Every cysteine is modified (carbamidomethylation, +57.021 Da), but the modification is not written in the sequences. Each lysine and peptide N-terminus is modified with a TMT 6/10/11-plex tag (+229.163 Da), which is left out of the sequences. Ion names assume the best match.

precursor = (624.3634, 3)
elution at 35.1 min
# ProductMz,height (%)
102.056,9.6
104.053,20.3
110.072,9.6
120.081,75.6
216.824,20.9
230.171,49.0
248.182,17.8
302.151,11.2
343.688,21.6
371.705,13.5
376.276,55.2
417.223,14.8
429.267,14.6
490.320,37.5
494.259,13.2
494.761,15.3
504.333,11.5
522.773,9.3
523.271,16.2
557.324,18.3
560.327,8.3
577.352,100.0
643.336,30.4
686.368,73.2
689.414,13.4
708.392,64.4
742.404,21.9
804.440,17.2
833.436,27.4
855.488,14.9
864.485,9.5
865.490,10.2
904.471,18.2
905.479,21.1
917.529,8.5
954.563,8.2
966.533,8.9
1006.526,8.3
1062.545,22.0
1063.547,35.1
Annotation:
376.276 y1 +K
504.333 y2 +Q
689.414 y4 +GQ
804.440 y5 +D
917.529 y6 +I
643.336 b5
742.404 b6 +V
855.488 b7 +L
954.563 b8 +V
230.171 intact tag
Peptide matches:
  GAGNNVLVIDGQQK (prob. 99%)
Error: +0.3 ppm
Intensity explained: 24%
Cleavages seen: 8 of 13
Precursor neutral mass: 1870.068 Da
Order not shown by the fragments: G1-N5, G11-Q12

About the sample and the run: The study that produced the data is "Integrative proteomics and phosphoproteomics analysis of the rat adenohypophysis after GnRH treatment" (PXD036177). Organism(s): Rattus norvegicus. Sample details: material: adenohypophysis; multiplexed conditions: negative control and GnRH (gonadorelin) treated. The proteins had been digested by trypsin. The fragmentation method was HCD, and the measurements were made on Q Exactive HF.